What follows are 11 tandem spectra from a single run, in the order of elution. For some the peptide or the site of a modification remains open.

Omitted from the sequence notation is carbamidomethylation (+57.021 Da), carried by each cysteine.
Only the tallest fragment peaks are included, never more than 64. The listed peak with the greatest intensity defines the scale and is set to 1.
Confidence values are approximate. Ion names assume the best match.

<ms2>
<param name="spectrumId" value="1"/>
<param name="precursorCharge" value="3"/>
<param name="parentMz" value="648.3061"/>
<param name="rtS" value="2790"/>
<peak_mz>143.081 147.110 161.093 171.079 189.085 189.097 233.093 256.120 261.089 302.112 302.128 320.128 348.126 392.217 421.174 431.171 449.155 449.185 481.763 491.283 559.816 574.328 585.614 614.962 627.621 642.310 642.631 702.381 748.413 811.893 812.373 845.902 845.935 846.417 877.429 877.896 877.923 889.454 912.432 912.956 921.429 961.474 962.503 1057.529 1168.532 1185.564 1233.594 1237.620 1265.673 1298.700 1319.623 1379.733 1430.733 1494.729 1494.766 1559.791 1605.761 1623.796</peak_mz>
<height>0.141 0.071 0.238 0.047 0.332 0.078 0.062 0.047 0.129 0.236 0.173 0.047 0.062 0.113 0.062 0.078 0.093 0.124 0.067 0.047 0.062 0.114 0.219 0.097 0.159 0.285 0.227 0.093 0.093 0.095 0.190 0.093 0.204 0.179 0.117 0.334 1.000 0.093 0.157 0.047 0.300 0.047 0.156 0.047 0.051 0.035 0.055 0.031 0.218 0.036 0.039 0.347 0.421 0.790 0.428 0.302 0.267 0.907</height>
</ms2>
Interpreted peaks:
392.217: y4
491.283: y5
962.503: y9
1265.673: y11
1379.733: y12
811.893: y14++
877.429: y15++
189.085: b2
320.128: b3
702.381: y7-CH4SO
1605.761: y14-NH3
912.432: y16-NH3++
171.079: b2-H2O
302.112: b3-H2O
161.093: a2
642.310: precursor-NH3+++
348.126: internal SME
421.174: internal M[Oxidation]VSS
877.923: y15++ iso1
Sequences that fit: {"TSMENNFRPVQM[Oxidation]VSSAK picked at isotope +1": 0.30, "TSDPLQTNEEYQVQYK": 0.10}

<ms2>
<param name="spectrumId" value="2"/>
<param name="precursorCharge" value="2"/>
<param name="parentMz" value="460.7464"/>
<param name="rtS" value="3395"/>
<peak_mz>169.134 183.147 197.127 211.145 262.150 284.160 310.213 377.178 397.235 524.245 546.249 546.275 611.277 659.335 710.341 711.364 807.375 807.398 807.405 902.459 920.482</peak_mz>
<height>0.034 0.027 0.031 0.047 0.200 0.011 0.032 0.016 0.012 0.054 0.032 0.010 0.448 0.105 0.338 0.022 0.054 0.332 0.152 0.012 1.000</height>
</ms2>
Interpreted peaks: no assignments
Sequences that fit: unknown

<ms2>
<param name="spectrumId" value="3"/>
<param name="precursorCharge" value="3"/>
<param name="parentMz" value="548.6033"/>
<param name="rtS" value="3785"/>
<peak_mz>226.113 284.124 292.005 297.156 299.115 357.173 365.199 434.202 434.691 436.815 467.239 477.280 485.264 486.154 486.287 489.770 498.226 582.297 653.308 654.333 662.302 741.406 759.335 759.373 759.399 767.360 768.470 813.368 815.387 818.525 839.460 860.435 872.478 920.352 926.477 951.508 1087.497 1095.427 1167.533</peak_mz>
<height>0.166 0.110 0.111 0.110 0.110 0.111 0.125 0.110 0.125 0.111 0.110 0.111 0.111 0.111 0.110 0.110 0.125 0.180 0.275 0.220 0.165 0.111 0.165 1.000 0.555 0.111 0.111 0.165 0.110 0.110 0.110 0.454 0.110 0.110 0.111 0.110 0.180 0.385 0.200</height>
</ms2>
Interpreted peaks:
759.399: y7
860.435: y8
357.173: b3
582.297: b5
Sequences that fit: {"QDLPQAMTPADVTEK": 0.75}

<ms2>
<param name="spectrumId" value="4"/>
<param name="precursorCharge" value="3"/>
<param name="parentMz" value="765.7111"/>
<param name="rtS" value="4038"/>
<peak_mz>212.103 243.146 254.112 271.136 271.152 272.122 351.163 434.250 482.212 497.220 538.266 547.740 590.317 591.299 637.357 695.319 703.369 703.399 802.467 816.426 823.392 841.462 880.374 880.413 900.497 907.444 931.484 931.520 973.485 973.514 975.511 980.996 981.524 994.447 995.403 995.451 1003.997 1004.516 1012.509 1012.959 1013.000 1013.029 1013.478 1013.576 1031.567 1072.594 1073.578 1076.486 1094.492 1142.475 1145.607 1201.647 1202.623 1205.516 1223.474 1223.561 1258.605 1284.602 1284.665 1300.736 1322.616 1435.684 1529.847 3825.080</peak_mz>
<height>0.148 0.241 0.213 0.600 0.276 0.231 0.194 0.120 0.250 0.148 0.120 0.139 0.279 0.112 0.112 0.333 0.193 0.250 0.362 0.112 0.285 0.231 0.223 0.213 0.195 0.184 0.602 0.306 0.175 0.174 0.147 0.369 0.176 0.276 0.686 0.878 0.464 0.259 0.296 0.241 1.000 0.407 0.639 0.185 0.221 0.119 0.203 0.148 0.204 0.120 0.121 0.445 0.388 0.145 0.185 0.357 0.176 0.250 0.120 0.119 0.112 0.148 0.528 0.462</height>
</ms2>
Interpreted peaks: no assignments
Sequences that fit: unidentified

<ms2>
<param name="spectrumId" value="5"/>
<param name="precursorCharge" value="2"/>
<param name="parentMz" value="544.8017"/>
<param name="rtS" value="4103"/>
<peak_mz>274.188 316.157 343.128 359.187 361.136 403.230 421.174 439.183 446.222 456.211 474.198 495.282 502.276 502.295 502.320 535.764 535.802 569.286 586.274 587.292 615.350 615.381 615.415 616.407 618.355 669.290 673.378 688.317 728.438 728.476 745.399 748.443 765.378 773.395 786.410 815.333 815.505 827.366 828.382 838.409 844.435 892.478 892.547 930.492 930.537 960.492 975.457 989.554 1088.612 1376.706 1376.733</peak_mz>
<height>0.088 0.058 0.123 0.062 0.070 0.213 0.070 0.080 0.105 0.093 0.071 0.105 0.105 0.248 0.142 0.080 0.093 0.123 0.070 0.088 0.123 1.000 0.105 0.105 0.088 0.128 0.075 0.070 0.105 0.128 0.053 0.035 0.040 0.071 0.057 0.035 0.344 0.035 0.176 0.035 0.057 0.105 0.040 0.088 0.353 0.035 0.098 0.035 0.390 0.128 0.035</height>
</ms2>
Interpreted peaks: no assignments
Sequences that fit: unidentified

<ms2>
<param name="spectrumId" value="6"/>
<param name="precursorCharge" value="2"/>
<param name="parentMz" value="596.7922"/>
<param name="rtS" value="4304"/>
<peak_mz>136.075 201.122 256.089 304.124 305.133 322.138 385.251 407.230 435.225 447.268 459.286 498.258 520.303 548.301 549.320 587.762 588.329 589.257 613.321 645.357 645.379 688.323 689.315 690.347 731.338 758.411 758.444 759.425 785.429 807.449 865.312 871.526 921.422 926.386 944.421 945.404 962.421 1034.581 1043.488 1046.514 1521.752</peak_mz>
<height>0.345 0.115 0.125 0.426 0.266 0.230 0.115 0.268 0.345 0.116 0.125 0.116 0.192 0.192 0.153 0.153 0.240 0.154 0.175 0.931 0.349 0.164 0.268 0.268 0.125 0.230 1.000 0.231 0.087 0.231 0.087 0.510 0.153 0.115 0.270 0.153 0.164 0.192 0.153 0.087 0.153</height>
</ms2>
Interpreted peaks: no assignments
Sequences that fit: not identified

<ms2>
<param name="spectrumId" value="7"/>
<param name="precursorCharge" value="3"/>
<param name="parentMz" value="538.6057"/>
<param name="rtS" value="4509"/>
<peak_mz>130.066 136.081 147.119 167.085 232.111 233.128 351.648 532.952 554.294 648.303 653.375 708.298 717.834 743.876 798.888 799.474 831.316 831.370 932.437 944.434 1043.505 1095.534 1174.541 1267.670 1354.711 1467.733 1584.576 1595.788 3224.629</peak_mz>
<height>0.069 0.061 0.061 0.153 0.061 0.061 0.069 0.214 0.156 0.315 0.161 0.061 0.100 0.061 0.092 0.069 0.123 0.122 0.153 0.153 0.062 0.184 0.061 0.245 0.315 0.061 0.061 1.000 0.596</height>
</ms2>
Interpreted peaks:
554.294: y4
653.375: y5
1267.670: y10
1354.711: y11
1467.733: y12-H2O
351.648: b6-NH3++
831.316: b7-NH3
1174.541: b10-NH3
232.111: a2
Sequences that fit: {"QMSTDREIVMYIK": 0.85}
Mods: none
Elemental formula: C69H116N18O22S2
Precursor mass error: -0.0 ppm
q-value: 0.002
Species: Fasciola hepatica
Residues the ladder does not order: Q1-M2, T4-I8, M10-K13

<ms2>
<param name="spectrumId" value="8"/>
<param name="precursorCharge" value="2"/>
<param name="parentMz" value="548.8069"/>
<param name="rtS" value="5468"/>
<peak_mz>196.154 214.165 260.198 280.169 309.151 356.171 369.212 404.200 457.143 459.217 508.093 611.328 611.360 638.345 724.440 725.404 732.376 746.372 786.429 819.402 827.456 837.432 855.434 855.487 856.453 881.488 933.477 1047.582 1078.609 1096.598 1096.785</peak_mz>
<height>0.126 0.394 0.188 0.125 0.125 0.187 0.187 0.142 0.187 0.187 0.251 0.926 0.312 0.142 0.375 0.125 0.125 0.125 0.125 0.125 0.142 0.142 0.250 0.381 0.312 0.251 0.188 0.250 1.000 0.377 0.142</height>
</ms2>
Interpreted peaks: no assignments
Sequences that fit: unidentified

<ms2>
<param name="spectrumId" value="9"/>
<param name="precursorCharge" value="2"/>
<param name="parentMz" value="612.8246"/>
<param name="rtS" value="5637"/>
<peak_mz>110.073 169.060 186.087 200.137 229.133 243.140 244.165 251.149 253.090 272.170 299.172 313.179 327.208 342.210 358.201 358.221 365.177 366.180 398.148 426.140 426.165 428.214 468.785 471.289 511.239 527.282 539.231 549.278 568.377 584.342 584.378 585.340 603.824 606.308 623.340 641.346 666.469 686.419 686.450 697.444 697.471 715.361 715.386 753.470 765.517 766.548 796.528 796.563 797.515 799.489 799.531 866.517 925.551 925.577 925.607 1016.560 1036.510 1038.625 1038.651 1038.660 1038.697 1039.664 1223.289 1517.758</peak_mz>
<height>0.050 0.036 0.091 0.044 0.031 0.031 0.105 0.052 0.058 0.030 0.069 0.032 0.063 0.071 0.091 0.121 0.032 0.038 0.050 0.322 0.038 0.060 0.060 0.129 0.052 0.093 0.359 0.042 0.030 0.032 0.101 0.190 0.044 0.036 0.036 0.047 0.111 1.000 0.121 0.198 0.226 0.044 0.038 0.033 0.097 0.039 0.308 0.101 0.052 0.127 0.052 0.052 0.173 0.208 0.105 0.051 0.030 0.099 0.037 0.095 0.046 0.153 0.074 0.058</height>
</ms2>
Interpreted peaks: no assignments
Sequences that fit: no confident match

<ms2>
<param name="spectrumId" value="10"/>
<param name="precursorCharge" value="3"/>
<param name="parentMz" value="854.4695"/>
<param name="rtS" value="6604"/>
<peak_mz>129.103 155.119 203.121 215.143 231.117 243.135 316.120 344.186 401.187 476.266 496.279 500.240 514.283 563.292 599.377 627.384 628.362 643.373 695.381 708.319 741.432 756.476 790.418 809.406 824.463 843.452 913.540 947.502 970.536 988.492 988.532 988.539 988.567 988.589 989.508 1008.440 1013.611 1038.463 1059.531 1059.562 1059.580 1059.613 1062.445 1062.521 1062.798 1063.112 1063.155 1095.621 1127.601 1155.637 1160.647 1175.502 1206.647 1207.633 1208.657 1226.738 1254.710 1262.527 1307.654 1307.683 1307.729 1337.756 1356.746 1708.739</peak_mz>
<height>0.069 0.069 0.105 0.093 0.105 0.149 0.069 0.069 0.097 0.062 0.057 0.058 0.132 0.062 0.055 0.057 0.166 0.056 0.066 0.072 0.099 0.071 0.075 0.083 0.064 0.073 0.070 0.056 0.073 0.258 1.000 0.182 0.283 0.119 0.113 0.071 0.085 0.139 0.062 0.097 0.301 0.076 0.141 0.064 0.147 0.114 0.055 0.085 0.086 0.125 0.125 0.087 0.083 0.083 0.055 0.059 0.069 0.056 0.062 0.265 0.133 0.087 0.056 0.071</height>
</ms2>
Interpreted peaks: no assignments
Sequences that fit: no confident match

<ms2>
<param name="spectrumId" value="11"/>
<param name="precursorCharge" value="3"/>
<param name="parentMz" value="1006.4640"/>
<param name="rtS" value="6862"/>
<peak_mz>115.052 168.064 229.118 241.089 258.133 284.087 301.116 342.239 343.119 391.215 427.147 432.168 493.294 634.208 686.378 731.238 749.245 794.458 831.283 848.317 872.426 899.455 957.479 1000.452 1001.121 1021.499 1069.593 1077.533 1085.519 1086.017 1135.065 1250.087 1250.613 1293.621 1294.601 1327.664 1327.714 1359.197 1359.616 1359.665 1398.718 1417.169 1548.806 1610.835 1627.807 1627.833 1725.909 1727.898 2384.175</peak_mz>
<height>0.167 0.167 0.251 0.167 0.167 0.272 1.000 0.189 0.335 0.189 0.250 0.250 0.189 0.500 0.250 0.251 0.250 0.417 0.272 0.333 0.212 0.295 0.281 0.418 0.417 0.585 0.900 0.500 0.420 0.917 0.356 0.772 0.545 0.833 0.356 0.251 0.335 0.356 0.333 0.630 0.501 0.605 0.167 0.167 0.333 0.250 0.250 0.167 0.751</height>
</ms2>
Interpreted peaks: no assignments
Sequences that fit: no reliable match

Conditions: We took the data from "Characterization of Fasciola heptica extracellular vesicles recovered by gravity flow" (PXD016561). The origin of the sample is Fasciola hepatica. Extracellular vesicles from 5 h adult worm excretory-secretory culture, concentrated by gravity flow dialysis (1000 kDa) and 0.2 µm filtered; in-solution trypsin digestion, C18 stage tip, nanoLC-ESI-MS/MS on Orbitrap Fusion, Mascot/Scaffold search. Experimental condition: material: extracellular vesicles from excretory-secretory products; time: adult stage, 5 h culture; extract: gravity flow dialysis isolation. The sample was digested using trypsin.